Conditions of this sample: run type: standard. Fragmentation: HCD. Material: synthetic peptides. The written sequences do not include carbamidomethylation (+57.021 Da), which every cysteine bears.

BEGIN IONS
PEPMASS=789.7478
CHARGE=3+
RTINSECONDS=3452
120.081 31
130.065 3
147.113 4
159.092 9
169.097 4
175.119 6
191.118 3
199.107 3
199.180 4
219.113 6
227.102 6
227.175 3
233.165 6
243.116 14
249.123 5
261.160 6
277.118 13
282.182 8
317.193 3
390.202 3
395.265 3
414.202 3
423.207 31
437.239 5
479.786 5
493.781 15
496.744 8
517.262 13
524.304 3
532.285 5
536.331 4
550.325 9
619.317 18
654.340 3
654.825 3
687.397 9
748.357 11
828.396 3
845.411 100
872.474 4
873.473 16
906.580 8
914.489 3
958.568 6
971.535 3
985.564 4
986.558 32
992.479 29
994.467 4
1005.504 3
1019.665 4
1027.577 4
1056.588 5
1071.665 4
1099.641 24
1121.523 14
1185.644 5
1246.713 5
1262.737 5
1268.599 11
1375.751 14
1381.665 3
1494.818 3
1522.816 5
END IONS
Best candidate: AFARQLWLLFEFPESSQAAR
Certainty: 99%
PTMs: none | Calculated mass: 2366.2172 Da | Mass error: +1.9 ppm | Bond coverage: 13 of 19 | Measured neutral mass: 2366.222 Da | Residues the ladder does not order: A1-F2, A3-L6, S16-Q17
Peak identities: 845.411 (y(8)); 986.558 (b(8)); 120.081 (F immonium); 423.207 (y(8)(2+)); 992.479 (y(9)); 1099.641 (b(9)); 619.317 (y(6)); 873.473 (b(7)); 493.781 (b(8)(2+)); 1121.523 (y(10)); 1375.751 (b(11)); 277.118 (internal FE); 748.357 (y(7)); 1268.599 (y(11)); 550.325 (b(9)(2+)); 159.092 (W immonium); 687.397 (b(6)); 496.744 (y(9)(2+)); 219.113 (b(2)); 261.160 (internal LF); 233.165 (internal LF-CO); 958.568 (a(8)); 227.102 (internal PE); 175.119 (y(1)); 437.239 (b(7)(2+)); 1522.816 (b(12)); 249.123 (internal FE-CO); 532.285 (y(5)); 1246.713 (b(10)); 199.180 (internal LL-CO); 414.202 (y(8)-H2O(2+)); 191.118 (a(2)); 227.175 (internal LL); 1494.818 (a(12)); 1381.665 (y(12)); 390.202 (internal LFE); 317.193 (y(3)); 199.107 (internal PE-CO)